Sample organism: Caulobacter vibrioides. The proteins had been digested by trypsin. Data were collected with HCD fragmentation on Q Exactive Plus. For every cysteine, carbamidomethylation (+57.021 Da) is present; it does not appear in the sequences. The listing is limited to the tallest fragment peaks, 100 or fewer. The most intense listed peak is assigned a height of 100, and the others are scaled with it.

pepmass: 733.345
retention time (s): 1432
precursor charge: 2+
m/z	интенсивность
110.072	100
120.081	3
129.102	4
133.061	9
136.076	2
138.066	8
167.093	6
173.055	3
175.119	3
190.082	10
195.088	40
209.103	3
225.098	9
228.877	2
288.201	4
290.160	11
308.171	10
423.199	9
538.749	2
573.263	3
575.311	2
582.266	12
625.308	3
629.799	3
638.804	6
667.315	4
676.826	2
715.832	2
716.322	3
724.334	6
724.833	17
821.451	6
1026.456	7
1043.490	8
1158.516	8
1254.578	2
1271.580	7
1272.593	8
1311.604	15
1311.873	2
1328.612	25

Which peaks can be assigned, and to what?
| m/z | ion |
|---|---|
| 133.061 | y1 +N |
| 190.082 | y2 +G |
| 1043.490 | y9 |
| 1158.516 | y10 +D |
| 1328.612 | y12 +GL |
| 195.088 | b2 +HG |
| 308.171 | b3 +L |
| 423.199 | b4 +D |
| 538.749 | b9²⁺ |
| 582.266 | b10²⁺ +S |
| 638.804 | b11²⁺ +L |
| 667.315 | b12²⁺ +G |
| 173.055 | y2-NH3 |
| 1026.456 | y9-NH3 |
| 1254.578 | y11-NH3 |
| 1311.604 | y12-NH3 |
| 290.160 | b3-H2O |
| 573.263 | b10-H2O²⁺ |
| 629.799 | b11-H2O²⁺ |
| 167.093 | a2 |
| 724.334 | precursor-H2O²⁺ |
| 724.833 | precursor-NH3²⁺ |
| 110.072 | imm(H) |
| 136.076 | imm(Y) |

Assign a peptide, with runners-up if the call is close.
1) HGLDNYRGYSLGN: almost certain